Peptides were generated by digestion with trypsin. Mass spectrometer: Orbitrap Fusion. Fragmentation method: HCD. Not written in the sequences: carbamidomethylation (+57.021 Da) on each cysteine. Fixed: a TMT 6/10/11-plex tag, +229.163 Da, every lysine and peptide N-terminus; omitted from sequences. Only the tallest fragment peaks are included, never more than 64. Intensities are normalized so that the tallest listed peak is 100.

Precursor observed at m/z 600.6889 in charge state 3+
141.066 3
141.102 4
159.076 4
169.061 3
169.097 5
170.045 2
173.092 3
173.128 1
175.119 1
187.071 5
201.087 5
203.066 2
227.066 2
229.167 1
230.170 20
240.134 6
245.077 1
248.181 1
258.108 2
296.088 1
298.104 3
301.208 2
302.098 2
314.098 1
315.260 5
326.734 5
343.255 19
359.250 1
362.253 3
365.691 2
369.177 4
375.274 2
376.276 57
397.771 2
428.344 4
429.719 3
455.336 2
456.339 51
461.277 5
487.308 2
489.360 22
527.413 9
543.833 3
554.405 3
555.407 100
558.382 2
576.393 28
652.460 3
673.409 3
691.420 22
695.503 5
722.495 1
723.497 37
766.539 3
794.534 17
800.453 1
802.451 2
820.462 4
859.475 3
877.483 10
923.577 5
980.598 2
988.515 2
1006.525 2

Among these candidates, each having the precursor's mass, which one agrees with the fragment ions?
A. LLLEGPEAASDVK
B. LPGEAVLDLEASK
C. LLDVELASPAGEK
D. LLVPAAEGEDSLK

Option D: LLVPAAEGEDSLK. The b and y ion matches total 3 for A, 2 for B, 3 for C and 15 for D.

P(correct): 0.99
Peaks accounted for:
141.102  int(PA-CO)
159.076  int(EG-CO)
169.061  int(EG-H2O)
169.097  int(PA)
173.092  int(AE-CO)
187.071  int(EG)
201.087  int(AE)
203.066  int(DS)
227.066  int(ED-H2O)
230.170  intact tag
240.134  int(PAA)
245.077  int(ED)
258.108  int(AEG)
302.098  int(GED)
315.260  a1
343.255  b1
359.250  y1-NH3
369.177  int(PAAE)
376.276  y1
428.344  a2
456.339  b2
489.360  y2
527.413  a3
555.407  b3
558.382  y3-H2O
576.393  y3
652.460  b4
673.409  y4-H2O
691.420  y4
695.503  a5
723.497  b5
766.539  a6
794.534  b6
802.451  y5-H2O
820.462  y5
859.475  y6-H2O
877.483  y6
923.577  b7
980.598  b8
988.515  y7-H2O
1006.525  y7